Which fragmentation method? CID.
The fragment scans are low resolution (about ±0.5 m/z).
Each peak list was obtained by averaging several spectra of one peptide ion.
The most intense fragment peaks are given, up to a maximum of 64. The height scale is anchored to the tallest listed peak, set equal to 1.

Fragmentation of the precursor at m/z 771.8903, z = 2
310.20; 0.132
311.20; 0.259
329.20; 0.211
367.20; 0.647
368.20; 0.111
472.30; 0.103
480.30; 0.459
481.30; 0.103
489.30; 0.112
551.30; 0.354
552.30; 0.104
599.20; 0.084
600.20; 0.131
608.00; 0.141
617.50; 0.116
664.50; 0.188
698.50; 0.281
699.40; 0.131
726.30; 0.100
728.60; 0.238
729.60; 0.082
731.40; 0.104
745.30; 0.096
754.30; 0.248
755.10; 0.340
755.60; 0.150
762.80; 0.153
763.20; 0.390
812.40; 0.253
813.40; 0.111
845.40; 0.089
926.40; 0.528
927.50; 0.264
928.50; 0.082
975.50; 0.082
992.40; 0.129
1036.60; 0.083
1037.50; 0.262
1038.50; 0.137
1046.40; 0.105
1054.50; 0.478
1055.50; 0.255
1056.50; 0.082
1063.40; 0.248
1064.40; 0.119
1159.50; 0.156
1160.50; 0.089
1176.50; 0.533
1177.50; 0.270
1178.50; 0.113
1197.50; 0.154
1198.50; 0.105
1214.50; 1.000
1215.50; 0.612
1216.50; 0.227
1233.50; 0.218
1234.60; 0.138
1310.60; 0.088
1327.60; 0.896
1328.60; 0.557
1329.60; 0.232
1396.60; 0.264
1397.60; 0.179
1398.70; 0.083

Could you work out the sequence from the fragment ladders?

With a charge of 2+, the precursor at m/z 771.8903 amounts to 1541.766 Da as a neutral molecule.

y ladder from the C-terminus, baseline water + proton = 19.018:
y2 310.20: +291.18 = a gap (could be K/Q + Y, in either order)
y3 367.20: +57.00 = G
y4 480.30: +113.10 = L/I
y5 551.30: +71.00 = A
y6 698.50: +147.20 = F
y7 812.40: +113.90 = N
y8 926.40: +114.00 = N
y9 1054.50: +128.10 = K/Q
y 1214.50: +160.00 = a gap (could be C + G, in either order)
y 1327.60: +113.10 = L/I
From the last y ion to the intact peptide (MH+): 215.17 = a gap (could be K/Q + S, or N + T, in either order)

The b series goes from the N-terminus, and its starting value is a proton (1.007):
b 329.20: +328.19 = a gap of unknown composition
b 489.30: +160.10 = a gap (could be C + G, in either order)
b 731.40: +242.10 = a gap (could be E + L/I, or K/Q + N, in either order)
b 845.40: +114.00 = N
b 992.40: +147.00 = F
b 1063.40: +71.00 = A
b 1176.50: +113.10 = L/I
b 1233.50: +57.00 = G
b 1396.60: +163.10 = Y
Last b ion to MH+ minus water: 128.16 = K/Q

These steps get as far as <215.17>L<160.10>(K/Q)NNFALGY(K/Q), leaving the gaps open. Each L may be isoleucine.

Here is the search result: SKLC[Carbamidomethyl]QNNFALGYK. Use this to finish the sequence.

SK accounts for the 215.17 gap (calc. 215.127).
C[Carbamidomethyl] accounts for the 160.10 gap (calc. 160.031).
Total: 1541.766 Da calculated, 1541.766 Da from the precursor.

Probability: 99%
Fragment annotation: {"310.20": "y2", "311.20": "b3-H2O", "329.20": "b3", "367.20": "y3", "368.20": "y3 13C", "480.30": "y4", "481.30": "y4 13C", "489.30": "b4", "551.30": "y5", "552.30": "y5 13C", "599.20": "b5-H2O", "600.20": "b5-NH3", "664.50": "y11(2+)", "698.50": "y6", "699.40": "y6 13C", "728.60": "y12(2+)", "731.40": "b6", "763.20": "parent-H2O(2+)", "812.40": "y7", "813.40": "y7 13C", "845.40": "b7", "926.40": "y8", "927.50": "y8 13C", "992.40": "b8", "1037.50": "y9-NH3", "1038.50": "y9-NH3 13C", "1046.40": "b9-NH3", "1054.50": "y9", "1055.50": "y9 13C", "1063.40": "b9", "1064.40": "b9 13C", "1159.50": "b10-NH3", "1160.50": "b10-NH3 13C", "1176.50": "b10", "1177.50": "b10 13C", "1197.50": "y10-NH3", "1198.50": "y10-NH3 13C", "1214.50": "y10", "1215.50": "y10 13C", "1233.50": "b11", "1234.60": "b11 13C", "1310.60": "y11-NH3", "1327.60": "y11", "1328.60": "y11 13C", "1396.60": "b12", "1397.60": "b12 13C"}